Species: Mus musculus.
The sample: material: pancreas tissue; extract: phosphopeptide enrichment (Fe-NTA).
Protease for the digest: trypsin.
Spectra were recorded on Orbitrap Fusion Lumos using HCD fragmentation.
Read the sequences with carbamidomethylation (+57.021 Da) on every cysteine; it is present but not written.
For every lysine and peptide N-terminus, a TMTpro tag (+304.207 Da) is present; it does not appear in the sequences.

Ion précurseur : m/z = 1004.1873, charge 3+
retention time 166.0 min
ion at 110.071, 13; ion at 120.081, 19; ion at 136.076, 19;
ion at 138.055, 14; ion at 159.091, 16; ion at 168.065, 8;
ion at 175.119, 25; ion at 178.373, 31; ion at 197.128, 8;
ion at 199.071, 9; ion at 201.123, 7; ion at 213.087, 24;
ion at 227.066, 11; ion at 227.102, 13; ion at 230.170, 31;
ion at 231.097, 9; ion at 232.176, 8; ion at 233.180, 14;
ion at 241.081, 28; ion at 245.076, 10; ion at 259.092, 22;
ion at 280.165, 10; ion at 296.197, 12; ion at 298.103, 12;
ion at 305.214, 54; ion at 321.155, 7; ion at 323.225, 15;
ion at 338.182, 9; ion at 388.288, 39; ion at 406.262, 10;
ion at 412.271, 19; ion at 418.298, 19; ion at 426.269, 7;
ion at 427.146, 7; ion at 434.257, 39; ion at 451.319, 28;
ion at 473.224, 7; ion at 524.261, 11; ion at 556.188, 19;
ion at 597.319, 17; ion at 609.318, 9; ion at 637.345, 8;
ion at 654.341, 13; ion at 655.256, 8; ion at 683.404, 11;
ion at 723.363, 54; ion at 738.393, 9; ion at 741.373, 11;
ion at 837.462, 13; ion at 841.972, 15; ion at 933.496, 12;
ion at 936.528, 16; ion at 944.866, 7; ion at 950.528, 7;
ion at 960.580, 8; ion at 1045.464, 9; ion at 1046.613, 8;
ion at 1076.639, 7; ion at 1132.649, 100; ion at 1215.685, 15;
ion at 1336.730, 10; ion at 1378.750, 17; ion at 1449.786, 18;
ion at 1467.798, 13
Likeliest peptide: EYGS(ph)PLKAYT(ph)PVVVTLWYR [secure]
Mass error: +3.2 ppm; Share of listed intensity explained: 49%; Backbone bonds with an ion: 11 of 18; Taxon: Mus musculus; Order not shown by the fragments: S4-T10, P11-V12
Peaks accounted for:
- y1, 175.119
- y2, 338.182
- y3, 524.261
- y4, 637.345
- y5, 738.393
- y6, 837.462
- y7, 936.528
- y9, 1132.649
- b1, 434.257
- b2, 597.319
- b3, 654.341
- y2-17, 321.155
- y10-98, 1215.685
- y11-98, 1378.750
- y12-98, 1449.786
- y15-98^2+, 1046.613
- b4-98, 723.363
- b6-98, 933.496
- b7-98^2+, 683.404
- a1, 406.262
- PV internal, 197.128
- VT internal, 201.123
- PVV internal, 296.197
- immonium Y, 136.076
- immonium W, 159.091
- tag ion, 305.214